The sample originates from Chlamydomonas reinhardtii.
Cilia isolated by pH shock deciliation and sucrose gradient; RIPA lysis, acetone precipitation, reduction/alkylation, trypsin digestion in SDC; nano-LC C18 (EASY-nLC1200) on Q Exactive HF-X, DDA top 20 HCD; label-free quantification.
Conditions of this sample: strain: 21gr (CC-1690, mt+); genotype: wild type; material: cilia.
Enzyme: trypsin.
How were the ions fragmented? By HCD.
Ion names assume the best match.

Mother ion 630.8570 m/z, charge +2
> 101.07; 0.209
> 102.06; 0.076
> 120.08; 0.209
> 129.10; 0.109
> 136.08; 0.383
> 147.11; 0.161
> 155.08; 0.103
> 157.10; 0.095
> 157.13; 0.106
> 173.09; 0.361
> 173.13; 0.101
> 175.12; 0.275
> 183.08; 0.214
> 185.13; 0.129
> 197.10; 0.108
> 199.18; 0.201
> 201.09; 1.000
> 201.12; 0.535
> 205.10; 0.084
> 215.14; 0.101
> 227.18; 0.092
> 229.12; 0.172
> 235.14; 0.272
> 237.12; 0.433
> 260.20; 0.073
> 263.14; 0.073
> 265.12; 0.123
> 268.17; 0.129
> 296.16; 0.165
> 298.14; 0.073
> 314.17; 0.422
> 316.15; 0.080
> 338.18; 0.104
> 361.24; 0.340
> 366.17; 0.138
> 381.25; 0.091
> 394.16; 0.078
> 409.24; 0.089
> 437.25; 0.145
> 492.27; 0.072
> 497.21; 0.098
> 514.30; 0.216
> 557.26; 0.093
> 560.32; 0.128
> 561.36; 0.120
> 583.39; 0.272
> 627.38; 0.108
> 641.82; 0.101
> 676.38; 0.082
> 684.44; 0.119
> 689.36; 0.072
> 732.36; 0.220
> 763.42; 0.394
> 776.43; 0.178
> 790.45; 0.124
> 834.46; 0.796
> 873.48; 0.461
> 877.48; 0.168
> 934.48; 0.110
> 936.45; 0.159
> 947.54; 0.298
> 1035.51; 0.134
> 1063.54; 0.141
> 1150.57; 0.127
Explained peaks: 147.11 = y1; 260.20 = y2; 361.24 = y3; 561.36 = y5; 676.38 = y6; 763.42 = y7; 834.46 = y8; 947.54 = y9; 201.09 = b2; 314.17 = b3; 129.10 = y1-H2O; 183.08 = b2-H2O; 296.16 = b3-H2O; 409.24 = b4-H2O; 102.06 = a1; 173.09 = a2; 298.14 = int DTV-H2O; 316.15 = int DTV
Interpretation: EALLASDTVTLK (0.99)
Modified residues: none
Calculated monoisotopic mass: 1259.6973 Da
Intensity explained: 39%
Bond coverage: 9 of 11
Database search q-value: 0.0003
Neutral mass: 1259.699 Da
Stretches of unproven order: E1-A2, T8-V9